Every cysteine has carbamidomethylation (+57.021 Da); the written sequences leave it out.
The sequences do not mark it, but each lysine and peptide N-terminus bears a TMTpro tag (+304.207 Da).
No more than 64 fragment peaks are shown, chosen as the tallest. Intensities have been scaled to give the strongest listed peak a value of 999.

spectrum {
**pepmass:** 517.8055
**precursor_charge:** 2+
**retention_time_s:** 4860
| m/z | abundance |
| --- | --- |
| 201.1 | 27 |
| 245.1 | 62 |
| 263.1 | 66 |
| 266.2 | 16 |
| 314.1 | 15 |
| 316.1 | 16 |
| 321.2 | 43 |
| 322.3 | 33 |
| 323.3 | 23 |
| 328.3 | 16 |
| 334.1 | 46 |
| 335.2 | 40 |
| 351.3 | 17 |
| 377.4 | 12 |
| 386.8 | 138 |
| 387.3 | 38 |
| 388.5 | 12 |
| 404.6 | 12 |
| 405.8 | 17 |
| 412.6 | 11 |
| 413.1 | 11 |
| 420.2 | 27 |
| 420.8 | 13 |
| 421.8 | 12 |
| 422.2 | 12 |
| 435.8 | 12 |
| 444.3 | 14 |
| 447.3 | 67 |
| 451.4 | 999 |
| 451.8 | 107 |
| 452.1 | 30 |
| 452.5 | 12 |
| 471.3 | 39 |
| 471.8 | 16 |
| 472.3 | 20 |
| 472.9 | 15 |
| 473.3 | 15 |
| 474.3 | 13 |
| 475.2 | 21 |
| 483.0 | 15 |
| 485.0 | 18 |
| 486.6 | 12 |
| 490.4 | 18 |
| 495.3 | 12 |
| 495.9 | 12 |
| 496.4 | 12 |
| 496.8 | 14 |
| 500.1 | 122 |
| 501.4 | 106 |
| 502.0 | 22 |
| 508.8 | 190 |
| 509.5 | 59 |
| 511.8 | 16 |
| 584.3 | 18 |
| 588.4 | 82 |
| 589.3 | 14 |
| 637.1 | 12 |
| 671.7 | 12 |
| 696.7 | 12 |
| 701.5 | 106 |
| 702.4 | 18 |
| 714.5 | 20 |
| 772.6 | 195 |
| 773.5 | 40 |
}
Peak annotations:
772.6,b5
508.8,parent-H2O^2+
701.5,b4
588.4,b3
263.1,y2
245.1,y2-H2O
334.1,y3
773.5,b5 isotope
475.2,b2
702.4,b4 isotope
589.3,b3 isotope
Best candidate: GLILAED
ID confidence: high, 90%
Modified residues: only the fixed ones; Chemical formula: C40[13C]7H80N8[15N]2O15; Calculated mass: 1033.5980 Da; Error: -1.5 ppm; Cleavages seen: 4 of 6; Species: Homo sapiens; Neutral mass: 1033.596 Da; Residues the ladder does not order: G1-L2, E6-D7

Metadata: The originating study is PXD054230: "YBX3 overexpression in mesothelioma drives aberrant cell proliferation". Sample: Homo sapiens. Enzyme: trypsin. The peptide ions were fragmented by CID; the mass spectrometer was Orbitrap Fusion Lumos. Fragment tolerance: 0.5 m/z.